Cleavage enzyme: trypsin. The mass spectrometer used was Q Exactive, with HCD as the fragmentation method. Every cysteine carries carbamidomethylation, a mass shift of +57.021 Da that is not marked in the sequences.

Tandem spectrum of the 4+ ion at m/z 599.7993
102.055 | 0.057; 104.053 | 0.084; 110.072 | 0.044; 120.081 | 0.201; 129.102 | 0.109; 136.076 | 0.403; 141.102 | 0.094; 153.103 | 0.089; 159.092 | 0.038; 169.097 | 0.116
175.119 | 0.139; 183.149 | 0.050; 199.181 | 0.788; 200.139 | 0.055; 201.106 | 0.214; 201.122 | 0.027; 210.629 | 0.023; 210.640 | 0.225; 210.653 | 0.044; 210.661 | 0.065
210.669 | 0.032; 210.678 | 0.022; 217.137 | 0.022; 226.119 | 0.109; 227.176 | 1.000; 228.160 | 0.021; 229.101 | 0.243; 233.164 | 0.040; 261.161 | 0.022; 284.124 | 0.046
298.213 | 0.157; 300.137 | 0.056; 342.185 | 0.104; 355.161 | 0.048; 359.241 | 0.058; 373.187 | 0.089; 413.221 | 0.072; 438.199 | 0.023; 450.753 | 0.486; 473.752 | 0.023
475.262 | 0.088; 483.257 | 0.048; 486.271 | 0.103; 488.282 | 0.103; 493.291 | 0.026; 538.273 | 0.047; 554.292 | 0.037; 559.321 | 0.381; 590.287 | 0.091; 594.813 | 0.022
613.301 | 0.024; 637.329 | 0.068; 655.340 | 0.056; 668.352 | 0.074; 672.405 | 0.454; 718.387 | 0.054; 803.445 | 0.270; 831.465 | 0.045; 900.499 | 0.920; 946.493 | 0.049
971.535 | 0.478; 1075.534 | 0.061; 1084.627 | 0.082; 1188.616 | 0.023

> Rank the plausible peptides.
KAPADATYNEFIEDLKDSVNR
Conf.: 0.99

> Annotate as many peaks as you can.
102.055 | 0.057 immonium E; 104.053 | 0.084 unassigned; 110.072 | 0.044 unassigned; 120.081 | 0.201 immonium F; 129.102 | 0.109 unassigned; 136.076 | 0.403 immonium Y; 141.102 | 0.094 unassigned; 153.103 | 0.089 unassigned; 159.092 | 0.038 unassigned; 169.097 | 0.116 unassigned
175.119 | 0.139 y1; 183.149 | 0.050 unassigned; 199.181 | 0.788 unassigned; 200.139 | 0.055 b2; 201.106 | 0.214 unassigned; 201.122 | 0.027 unassigned; 210.629 | 0.023 unassigned; 210.640 | 0.225 unassigned; 210.653 | 0.044 unassigned; 210.661 | 0.065 unassigned
210.669 | 0.032 unassigned; 210.678 | 0.022 unassigned; 217.137 | 0.022 unassigned; 226.119 | 0.109 unassigned; 227.176 | 1.000 unassigned; 228.160 | 0.021 unassigned; 229.101 | 0.243 unassigned; 233.164 | 0.040 unassigned; 261.161 | 0.022 unassigned; 284.124 | 0.046 unassigned
298.213 | 0.157 unassigned; 300.137 | 0.056 unassigned; 342.185 | 0.104 unassigned; 355.161 | 0.048 unassigned; 359.241 | 0.058 unassigned; 373.187 | 0.089 unassigned; 413.221 | 0.072 unassigned; 438.199 | 0.023 unassigned; 450.753 | 0.486 unassigned; 473.752 | 0.023 y8^2+
475.262 | 0.088 y4; 483.257 | 0.048 b5; 486.271 | 0.103 unassigned; 488.282 | 0.103 unassigned; 493.291 | 0.026 unassigned; 538.273 | 0.047 y9^2+; 554.292 | 0.037 b6; 559.321 | 0.381 unassigned; 590.287 | 0.091 y5; 594.813 | 0.022 y10^2+
613.301 | 0.024 unassigned; 637.329 | 0.068 b7-H2O; 655.340 | 0.056 b7; 668.352 | 0.074 y11^2+; 672.405 | 0.454 unassigned; 718.387 | 0.054 y6; 803.445 | 0.270 unassigned; 831.465 | 0.045 y7; 900.499 | 0.920 unassigned; 946.493 | 0.049 y8
971.535 | 0.478 unassigned; 1075.534 | 0.061 y9; 1084.627 | 0.082 unassigned; 1188.616 | 0.023 y10
Probable co-eluting peptide: ILAPMLAEAIR [z=2] - b2 227.176, b3 298.213, y3 359.241, y4 488.282, y5 559.321, y6 672.405, y7 803.445, y8 900.499, y9 971.535